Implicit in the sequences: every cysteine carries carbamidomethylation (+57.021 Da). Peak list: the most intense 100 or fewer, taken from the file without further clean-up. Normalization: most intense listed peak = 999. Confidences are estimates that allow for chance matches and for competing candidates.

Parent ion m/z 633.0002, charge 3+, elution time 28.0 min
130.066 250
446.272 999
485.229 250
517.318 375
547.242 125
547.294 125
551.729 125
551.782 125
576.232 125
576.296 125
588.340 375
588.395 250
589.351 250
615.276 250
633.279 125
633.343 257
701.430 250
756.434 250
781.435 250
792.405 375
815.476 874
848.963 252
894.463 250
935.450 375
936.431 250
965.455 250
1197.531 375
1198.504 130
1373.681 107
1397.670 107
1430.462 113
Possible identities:
  NSLSKFEEFGGLAAGTLR - strong, 90%
Mass error: +2.4 ppm
Share of listed intensity explained: 39%
Bonds covered: 6 of 17
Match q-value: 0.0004
Assigned peaks: 446.272 -> y4+, 517.318 -> y5+, 588.340 -> y6+, 701.430 -> y7+, 815.476 -> y9+, 935.450 -> b8+

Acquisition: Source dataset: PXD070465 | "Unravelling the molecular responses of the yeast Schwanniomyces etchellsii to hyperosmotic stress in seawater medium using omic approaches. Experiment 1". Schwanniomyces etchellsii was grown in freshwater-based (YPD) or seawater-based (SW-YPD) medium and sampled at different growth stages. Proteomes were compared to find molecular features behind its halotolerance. Proteins were cut into peptides with trypsin. Tandem mass spectra were obtained on TripleTOF 6600+.